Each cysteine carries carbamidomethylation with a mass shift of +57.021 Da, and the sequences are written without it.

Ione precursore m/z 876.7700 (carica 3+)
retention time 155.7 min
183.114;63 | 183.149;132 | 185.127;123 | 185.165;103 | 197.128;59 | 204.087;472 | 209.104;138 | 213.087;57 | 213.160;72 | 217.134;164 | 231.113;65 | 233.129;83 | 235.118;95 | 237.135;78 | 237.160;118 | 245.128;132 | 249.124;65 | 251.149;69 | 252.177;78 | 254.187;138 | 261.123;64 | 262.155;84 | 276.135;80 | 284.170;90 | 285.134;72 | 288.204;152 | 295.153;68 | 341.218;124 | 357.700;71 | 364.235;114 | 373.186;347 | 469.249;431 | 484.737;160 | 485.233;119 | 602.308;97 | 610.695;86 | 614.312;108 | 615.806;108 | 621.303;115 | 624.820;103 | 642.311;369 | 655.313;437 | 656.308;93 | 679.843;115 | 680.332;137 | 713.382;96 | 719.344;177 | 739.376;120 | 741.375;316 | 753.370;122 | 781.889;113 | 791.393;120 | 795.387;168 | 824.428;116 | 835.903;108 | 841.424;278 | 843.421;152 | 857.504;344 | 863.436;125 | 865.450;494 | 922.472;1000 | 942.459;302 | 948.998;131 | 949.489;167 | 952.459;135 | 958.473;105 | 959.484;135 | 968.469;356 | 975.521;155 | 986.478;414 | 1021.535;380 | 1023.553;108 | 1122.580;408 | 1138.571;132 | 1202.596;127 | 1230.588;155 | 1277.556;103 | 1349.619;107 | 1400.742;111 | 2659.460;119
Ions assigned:
284.170,y2 +HK
469.249,y5 +GGA
655.313,y7 +GE
865.450,y9 +PL
922.472,y10 +G
1021.535,y11 +V
1122.580,y12 +T
642.311,b5
741.375,b6 +V
986.478,b9 +TGS
1230.588,b11 +PF
615.806,b11(2+)
679.843,b12(2+) +Q
753.370,b13(2+) +F
824.428,b7-H2O
968.469,b9-H2O
484.737,b9-H2O(2+)
485.233,b9-NH3(2+)
795.387,b14-NH3(2+)
614.312,a5
713.382,a6
1202.596,a11
209.104,internal AH
217.134,internal PF-CO
231.113,internal FT-H2O
237.135,internal HV
245.128,internal PF
249.124,internal FT
276.135,internal FQ
373.186,internal PFQ
621.303,internal PFQFT
Likeliest peptide: YRGQHVTGSPFQFTVGPLGEGGAHK via the M+1 peak [75%]; or YRGQHVTGSPFQ[+0.9840]FTVGPLGEGGAHK [15%]
Organism: Homo sapiens
Precursor neutral mass: 2627.288 Da (M+1 peak)

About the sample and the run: The biological source of the sample is Homo sapiens. Experimental condition: material: eutopic endometrial stromal cells; clinical group: control (no endometriosis); method: SILAC spike-in standard, Q Exactive LC-MS/MS. The sample was digested using trypsin. The peptide ions were fragmented by HCD.